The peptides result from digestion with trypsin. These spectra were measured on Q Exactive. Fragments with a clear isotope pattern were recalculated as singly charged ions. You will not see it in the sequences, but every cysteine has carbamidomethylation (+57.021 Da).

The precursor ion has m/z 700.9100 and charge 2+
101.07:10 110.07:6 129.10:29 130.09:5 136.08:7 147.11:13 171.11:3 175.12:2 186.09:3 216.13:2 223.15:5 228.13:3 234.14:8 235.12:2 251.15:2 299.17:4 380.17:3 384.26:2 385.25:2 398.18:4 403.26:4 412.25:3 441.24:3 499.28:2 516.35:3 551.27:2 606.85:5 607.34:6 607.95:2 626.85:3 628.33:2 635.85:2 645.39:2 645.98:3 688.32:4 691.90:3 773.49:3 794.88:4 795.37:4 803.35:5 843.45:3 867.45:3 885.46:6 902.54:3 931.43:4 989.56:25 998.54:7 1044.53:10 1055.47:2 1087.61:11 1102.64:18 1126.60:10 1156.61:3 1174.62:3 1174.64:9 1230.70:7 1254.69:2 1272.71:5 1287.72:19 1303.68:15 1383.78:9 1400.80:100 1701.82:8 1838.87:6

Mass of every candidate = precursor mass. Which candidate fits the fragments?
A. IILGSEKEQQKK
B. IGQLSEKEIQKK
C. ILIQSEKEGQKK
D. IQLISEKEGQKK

B

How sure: firm, 99%
Ions assigned: 147.11: y1+, 403.26: y3+, 516.35: y4+, 645.39: y5+, 773.49: y6+, 902.54: y7+, 989.56: y8+, 1102.64: y9+, 1230.70: y10+, 1287.72: y11+, 171.11: b2+, 299.17: b3+, 412.25: b4+, 499.28: b5+, 628.33: b6+, 885.46: b8+, 998.54: b9+, 1126.60: b10+, 1254.69: b11+, 129.10: y1-H2O+, 130.09: y1-NH3+, 385.25: y3-H2O+, 606.85: y10-H2O++, 607.34: y10-NH3++, 635.85: y11-NH3++, 867.45: b8-H2O+, 384.26: a4+, 691.90: precursor-H2O++, 1400.80: precursor+, 101.07: immonium Q